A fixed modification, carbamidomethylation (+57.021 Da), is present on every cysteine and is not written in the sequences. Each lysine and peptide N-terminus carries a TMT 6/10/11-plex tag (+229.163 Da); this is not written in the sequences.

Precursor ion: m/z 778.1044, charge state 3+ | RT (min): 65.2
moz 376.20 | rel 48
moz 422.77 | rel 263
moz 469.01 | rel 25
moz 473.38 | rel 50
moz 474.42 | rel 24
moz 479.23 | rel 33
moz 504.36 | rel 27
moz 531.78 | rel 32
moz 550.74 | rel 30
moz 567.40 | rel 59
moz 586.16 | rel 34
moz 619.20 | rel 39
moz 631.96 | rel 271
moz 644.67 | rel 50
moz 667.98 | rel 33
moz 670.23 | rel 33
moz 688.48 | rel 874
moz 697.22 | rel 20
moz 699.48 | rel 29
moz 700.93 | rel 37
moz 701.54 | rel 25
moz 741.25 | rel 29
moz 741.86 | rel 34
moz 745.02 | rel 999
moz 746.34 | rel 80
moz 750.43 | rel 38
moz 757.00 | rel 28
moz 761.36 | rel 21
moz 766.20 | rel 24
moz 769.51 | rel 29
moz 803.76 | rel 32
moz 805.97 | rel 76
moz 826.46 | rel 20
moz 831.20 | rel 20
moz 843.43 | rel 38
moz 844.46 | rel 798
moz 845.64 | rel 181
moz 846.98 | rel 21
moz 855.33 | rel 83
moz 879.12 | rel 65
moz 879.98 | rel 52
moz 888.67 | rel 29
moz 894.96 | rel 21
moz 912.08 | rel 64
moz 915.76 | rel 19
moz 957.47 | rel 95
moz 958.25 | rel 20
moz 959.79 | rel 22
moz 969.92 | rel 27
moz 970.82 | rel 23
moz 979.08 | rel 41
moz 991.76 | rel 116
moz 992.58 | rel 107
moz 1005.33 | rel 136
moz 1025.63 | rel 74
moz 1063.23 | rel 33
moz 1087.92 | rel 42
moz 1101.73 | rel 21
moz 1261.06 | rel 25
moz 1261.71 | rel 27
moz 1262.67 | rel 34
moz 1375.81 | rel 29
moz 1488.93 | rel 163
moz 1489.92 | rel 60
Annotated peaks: 376.20 [y1]; 422.77 [y5^2 or b5^2]; 504.36 [y2]; 567.40 [b8^2]; 631.96 [b9^2]; 688.48 [b10^2]; 745.02 [y11^2 or b11^2]; 844.46 [y5 or b5]; 957.47 [y6]; 979.08 [b15^2]; 1262.67 [b9]; 1375.81 [b10]; 1488.93 [y11 or b11]
Proposed sequence: TIDWVAFAEIIPQN[Deamidated]QK (highly likely) / TIDWVAFAEIIPQ[Deamidated]NQK (less likely)
PTMs: deamidation on N14 | Bond coverage: 5 of 15 | From protein: ATP synthase peripheral stalk subunit d, mitochondrial (ATP5PD, O75947) | Location: 10-25 | Taxon: Homo sapiens | Neutral mass: 2331.291 Da | Stretches of unproven order: T1-A8, I11-N14

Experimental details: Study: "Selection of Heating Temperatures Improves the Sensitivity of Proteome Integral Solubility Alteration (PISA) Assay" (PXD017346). The biological source of the sample is Homo sapiens. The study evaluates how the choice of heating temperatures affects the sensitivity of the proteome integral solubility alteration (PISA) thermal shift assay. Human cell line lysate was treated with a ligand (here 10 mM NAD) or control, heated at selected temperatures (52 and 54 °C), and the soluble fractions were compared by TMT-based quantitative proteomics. Cleavage enzyme: trypsin. Instrument: Orbitrap Fusion (fragmentation by CID). Fragment m/z values are accurate only to about 0.5.